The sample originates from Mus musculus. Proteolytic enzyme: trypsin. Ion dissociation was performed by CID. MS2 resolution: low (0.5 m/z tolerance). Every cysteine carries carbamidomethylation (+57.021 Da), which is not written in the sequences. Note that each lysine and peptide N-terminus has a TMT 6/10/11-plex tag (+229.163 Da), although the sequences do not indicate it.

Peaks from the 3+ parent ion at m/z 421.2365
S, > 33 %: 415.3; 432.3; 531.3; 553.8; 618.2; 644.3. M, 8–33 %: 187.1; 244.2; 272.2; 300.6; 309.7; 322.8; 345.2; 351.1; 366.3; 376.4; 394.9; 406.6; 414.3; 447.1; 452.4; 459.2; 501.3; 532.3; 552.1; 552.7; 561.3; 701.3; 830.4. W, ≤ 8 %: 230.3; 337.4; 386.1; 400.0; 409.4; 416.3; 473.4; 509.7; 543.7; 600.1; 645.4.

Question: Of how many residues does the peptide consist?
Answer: It contains 9 residues.

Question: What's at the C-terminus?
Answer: It is arginine (R).

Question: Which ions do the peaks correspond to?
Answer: 415.3 (parent-H2O 3+), 531.3 (y4 or b3), 644.3 (b4), 618.2 (y5), 309.7 (y5 2+), 366.3 (y6 2+ or b5 2+), 322.8 (b4 2+), 345.2 (b1), 459.2 (y8 2+), 645.4 (b4 13C), 386.1 (y3-NH3)

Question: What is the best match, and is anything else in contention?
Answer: DVSLSQEVR (0.98)